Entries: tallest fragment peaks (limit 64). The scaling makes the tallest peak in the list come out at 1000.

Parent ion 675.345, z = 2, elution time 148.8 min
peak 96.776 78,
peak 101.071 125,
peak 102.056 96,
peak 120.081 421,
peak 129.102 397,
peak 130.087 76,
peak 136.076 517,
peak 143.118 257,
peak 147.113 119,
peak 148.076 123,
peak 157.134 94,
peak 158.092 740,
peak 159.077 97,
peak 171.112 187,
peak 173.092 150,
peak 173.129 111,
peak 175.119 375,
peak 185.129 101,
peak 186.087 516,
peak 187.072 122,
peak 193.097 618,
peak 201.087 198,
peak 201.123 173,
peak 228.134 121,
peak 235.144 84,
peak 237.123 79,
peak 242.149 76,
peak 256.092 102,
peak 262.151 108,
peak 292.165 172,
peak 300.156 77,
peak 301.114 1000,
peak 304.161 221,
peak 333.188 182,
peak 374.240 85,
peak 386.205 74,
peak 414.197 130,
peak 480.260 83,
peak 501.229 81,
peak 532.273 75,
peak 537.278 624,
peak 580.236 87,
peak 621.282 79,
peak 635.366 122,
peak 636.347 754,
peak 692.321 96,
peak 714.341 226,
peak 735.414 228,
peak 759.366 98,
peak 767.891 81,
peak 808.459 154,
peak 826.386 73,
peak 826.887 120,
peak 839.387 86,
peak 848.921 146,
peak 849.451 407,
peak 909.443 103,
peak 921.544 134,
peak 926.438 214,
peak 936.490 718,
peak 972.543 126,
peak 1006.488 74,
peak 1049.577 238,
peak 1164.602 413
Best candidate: [+57.0215]-GADLSNVVGFASR (prob. 70%)
Precursor neutral mass: 1348.675 Da
Interpreted peaks: 175.12 is y1+; 262.15 is y2+; 333.19 is y3+; 480.26 is y4+; 537.28 is y5+; 636.35 is y6+; 735.41 is y7+; 849.45 is y8+; 936.49 is y9+; 1049.58 is y10+; 1164.60 is y11+; 186.09 is b2+; 301.11 is b3+; 414.20 is b4+; 501.23 is b5+; 714.34 is b7+; 158.09 is a2+; 386.21 is a4+; 159.08 is int. AS; 173.13 is int. LS-CO; 187.07 is int. AD; 201.12 is int. LS; 300.16 is int. ADL; 120.08 is imm. F

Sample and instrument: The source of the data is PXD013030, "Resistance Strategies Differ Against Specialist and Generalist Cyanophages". Recorded for this sample: organism: Synechococcus; treatment: cyanophage infection. Cleaved with trypsin. These are HCD spectra acquired on Q Exactive.